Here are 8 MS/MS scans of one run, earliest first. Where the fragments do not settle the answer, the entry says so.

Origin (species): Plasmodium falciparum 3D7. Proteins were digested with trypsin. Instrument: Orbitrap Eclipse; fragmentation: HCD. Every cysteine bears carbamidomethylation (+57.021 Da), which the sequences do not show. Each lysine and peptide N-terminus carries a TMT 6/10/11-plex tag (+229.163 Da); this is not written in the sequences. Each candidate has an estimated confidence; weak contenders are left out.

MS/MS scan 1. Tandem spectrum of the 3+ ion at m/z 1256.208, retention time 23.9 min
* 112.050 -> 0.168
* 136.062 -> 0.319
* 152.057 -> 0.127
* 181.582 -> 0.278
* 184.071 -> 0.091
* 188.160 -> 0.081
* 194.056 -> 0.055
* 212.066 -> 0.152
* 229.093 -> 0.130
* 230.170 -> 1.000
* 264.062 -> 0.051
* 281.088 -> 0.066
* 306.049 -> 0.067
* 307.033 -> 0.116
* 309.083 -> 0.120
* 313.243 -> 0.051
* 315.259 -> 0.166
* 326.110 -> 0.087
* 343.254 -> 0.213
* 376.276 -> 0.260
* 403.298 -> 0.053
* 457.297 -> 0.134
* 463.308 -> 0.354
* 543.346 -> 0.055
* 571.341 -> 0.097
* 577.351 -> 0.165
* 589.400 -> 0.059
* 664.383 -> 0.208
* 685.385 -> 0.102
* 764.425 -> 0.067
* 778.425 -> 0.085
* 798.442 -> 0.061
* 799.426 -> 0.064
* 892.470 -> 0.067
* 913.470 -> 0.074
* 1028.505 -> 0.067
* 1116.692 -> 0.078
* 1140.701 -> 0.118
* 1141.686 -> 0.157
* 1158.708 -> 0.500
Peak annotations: none made
Assignment: unassigned

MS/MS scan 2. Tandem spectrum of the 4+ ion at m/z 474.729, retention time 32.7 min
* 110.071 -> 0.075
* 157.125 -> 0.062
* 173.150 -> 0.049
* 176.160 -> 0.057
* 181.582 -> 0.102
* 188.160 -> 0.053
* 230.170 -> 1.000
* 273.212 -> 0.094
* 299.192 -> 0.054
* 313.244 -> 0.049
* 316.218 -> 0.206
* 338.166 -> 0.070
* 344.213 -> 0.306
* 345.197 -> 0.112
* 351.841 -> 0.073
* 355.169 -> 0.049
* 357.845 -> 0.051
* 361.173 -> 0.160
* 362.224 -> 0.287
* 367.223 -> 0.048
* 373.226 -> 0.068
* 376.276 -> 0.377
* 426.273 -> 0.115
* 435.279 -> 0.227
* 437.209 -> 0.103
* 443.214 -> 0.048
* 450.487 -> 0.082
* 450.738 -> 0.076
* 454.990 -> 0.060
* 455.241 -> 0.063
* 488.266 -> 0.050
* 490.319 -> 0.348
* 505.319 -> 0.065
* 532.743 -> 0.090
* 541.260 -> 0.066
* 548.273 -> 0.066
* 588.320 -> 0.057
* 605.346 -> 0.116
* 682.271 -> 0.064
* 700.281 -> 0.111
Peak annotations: none made
Assignment: no peptide assigned

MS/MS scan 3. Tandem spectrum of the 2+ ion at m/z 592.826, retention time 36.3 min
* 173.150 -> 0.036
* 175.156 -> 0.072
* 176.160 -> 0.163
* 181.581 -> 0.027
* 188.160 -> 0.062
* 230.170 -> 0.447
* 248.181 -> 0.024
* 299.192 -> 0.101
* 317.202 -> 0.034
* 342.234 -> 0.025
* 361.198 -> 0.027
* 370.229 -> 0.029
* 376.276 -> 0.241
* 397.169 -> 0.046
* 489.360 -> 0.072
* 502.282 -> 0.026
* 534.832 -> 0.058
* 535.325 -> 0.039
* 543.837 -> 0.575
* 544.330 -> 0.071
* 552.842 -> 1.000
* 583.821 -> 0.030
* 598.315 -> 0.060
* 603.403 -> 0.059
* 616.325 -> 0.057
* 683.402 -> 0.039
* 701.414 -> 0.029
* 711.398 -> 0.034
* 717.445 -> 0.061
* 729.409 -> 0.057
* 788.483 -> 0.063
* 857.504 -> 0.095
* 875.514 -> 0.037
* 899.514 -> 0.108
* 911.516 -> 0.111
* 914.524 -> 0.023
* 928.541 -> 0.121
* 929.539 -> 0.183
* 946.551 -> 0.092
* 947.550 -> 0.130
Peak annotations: none made
Assignment: unknown

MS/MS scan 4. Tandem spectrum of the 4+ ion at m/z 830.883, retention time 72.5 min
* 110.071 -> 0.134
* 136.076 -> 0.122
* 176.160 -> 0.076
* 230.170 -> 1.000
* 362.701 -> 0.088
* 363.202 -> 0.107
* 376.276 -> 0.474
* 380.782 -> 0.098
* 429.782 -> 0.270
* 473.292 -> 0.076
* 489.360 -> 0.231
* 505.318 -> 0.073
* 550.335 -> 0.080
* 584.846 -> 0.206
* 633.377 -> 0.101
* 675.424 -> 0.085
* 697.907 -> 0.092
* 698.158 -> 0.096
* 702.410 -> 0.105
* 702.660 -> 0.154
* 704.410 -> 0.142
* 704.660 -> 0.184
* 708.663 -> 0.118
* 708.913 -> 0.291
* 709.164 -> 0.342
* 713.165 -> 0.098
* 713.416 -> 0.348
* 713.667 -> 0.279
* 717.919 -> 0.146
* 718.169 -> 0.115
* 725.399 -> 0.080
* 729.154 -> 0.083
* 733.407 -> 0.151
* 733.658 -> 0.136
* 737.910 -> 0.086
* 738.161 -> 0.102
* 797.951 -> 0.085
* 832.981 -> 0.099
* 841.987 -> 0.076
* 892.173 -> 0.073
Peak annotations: none made
Assignment: unidentified

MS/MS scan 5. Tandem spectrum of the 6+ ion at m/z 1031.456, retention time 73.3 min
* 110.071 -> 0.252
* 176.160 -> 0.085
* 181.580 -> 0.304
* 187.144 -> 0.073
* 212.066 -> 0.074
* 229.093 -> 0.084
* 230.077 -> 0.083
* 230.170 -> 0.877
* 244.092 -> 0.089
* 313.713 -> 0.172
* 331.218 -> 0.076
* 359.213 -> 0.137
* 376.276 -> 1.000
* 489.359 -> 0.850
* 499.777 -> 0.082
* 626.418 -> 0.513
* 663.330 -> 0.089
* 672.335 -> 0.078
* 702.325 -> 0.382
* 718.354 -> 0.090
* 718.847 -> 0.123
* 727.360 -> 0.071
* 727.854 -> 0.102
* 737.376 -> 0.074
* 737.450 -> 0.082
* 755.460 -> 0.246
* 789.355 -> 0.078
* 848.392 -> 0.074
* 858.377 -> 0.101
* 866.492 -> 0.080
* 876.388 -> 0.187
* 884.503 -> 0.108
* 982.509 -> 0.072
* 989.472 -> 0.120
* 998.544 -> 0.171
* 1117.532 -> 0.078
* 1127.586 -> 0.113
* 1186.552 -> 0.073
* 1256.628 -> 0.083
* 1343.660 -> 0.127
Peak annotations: none made
Assignment: unassigned

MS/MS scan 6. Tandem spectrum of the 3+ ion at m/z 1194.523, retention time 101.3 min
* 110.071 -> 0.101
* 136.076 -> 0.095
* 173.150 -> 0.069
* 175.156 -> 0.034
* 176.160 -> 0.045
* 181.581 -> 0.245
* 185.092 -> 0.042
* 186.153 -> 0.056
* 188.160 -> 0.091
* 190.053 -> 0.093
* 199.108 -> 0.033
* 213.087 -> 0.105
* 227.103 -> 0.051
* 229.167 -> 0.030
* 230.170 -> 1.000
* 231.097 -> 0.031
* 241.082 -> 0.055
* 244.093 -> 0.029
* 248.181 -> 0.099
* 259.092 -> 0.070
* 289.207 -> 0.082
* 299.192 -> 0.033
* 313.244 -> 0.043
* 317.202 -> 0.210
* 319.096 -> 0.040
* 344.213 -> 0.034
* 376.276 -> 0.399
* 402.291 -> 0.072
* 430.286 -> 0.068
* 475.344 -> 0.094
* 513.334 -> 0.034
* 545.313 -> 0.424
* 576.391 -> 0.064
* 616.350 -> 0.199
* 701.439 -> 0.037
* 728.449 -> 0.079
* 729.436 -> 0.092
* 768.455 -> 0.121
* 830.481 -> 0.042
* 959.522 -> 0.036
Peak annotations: none made
Assignment: unidentified

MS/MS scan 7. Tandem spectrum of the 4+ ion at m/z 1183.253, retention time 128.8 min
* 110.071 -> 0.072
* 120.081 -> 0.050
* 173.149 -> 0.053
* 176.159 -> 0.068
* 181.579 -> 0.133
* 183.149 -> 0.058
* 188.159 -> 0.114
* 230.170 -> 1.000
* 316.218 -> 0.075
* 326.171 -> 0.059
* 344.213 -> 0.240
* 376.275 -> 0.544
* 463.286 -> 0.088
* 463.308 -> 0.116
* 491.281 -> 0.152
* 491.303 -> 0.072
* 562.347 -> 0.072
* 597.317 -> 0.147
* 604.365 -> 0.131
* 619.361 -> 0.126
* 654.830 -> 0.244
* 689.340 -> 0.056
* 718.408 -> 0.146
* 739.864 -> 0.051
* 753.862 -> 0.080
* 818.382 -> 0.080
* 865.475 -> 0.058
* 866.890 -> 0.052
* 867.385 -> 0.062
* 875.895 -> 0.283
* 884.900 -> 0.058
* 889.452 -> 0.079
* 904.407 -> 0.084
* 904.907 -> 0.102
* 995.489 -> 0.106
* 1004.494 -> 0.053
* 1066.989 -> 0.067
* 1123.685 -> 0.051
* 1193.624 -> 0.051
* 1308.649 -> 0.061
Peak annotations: none made
Assignment: unassigned

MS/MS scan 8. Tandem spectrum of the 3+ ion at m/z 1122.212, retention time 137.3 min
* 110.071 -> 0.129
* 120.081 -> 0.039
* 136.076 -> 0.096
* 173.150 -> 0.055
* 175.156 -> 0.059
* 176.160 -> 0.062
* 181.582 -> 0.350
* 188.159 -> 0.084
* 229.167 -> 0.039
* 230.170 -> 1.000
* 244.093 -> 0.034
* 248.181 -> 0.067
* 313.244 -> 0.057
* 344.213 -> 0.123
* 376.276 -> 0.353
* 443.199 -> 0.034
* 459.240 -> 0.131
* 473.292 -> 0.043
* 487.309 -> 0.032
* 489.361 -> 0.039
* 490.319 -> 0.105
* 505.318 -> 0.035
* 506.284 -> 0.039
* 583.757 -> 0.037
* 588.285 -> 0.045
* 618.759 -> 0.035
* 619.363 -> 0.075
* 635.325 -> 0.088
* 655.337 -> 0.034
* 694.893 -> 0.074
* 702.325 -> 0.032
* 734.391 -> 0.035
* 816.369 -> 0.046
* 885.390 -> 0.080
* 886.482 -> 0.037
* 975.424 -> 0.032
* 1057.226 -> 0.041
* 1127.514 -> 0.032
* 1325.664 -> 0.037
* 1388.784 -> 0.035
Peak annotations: tag ion at 230.17, y1 at 376.28, b2 at 459.24, b1 at 344.21, y2 at 490.32, b6-H3PO4 at 885.39, y3 at 619.36, y8-H3PO4++ at 694.89, b5 at 816.37, b3 at 588.29, y2-NH3 at 473.29, b10-H3PO4 at 1325.66, y8-H3PO4 at 1388.78, y4 at 734.39, b4 at 702.33, b8-H3PO4 at 1127.51
Assignment: NDENNS[Phospho]IEVVNLLDLS[Phospho]KDDENK (0.99)
Monoisotopic mass: 3363.6093 Da; Intensity explained: 59%; Stretches of unproven order: S6-D18